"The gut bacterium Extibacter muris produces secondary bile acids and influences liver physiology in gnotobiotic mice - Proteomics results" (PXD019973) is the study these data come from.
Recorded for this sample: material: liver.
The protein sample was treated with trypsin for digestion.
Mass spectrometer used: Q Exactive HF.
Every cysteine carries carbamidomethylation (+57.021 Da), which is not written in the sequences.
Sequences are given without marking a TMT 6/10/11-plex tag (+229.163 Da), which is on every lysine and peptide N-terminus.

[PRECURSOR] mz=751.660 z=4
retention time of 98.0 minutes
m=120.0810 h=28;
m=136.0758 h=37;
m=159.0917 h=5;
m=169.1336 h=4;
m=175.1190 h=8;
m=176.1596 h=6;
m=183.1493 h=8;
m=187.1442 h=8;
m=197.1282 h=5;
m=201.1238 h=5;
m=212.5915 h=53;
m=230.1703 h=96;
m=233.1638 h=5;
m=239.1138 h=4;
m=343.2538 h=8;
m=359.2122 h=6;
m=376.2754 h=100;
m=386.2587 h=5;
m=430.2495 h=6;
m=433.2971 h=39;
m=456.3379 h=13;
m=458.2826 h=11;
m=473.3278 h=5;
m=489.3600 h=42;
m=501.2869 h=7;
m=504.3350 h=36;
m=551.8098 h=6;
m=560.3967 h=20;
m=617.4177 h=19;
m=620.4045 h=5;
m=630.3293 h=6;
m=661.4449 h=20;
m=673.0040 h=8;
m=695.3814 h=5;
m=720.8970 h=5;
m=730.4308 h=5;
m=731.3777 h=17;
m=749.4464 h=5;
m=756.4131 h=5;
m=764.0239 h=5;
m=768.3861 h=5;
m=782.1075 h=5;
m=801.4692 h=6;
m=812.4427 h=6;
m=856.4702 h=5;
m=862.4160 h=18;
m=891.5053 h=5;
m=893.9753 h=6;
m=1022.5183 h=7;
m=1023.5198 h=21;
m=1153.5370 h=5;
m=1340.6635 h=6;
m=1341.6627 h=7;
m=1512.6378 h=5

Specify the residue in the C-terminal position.
K = lysine.

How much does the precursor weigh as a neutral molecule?
Take the m/z, subtract 1.00728, multiply what remains by 4, and you get 3002.611 Da.

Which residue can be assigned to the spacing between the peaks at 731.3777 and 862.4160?
Delta = 131.0383; match: methionine (M) (residue mass 131.0405).

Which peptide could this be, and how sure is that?
AEAETMYQIKYEELQTLAGK [99%]

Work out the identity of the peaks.
136.0758  imm Y
230.1703  cleaved tag
376.2754  y1+
430.2495  b2+
433.2971  y2+
501.2869  b3+
504.3350  y3+
617.4177  y4+
630.3293  b4+
731.3777  b5+
812.4427  b10++
862.4160  b6+
893.9753  b11++
1153.5370  b8+

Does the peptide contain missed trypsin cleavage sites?
Cleavage did not occur after K10; the total is 1.

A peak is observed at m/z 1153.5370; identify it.
The m/z 1153.5370 peak is b8+, meaning the first 8 residues (AEAETMYQ), charge 1+.